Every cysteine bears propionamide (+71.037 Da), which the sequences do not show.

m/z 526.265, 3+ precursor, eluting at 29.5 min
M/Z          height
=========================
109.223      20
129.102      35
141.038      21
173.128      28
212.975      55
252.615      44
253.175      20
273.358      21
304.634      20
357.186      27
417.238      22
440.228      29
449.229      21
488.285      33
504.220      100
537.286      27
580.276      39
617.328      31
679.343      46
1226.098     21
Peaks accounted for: {"449.229": "y4", "580.276": "y5", "679.343": "y6", "440.228": "y8^2", "537.286": "y10^2", "357.186": "b3", "504.220": "b4", "252.615": "b4^2", "129.102": "y1-H2O"}
Best candidate: REAM[Oxidation]PPSIVMSSQK
P(correct): 90%
Monoisotopic mass: 1575.7749 Da
Cleavages seen: 6 of 13
Species: Bos taurus

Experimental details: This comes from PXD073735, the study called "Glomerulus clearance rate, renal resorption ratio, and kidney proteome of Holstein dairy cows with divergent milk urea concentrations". Source species: Bos taurus. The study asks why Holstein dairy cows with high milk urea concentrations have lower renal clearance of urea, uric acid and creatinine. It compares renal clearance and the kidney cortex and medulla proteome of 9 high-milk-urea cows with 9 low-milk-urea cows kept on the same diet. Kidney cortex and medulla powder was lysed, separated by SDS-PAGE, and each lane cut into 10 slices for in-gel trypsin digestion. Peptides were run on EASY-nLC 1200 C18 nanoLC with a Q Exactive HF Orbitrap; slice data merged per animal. Sample conditions: strain: German Holstein; material: kidney cortex and medulla; medium: total mixed ration, 15% crude protein. Cleaved with trypsin. Instrument used: Q Exactive HF.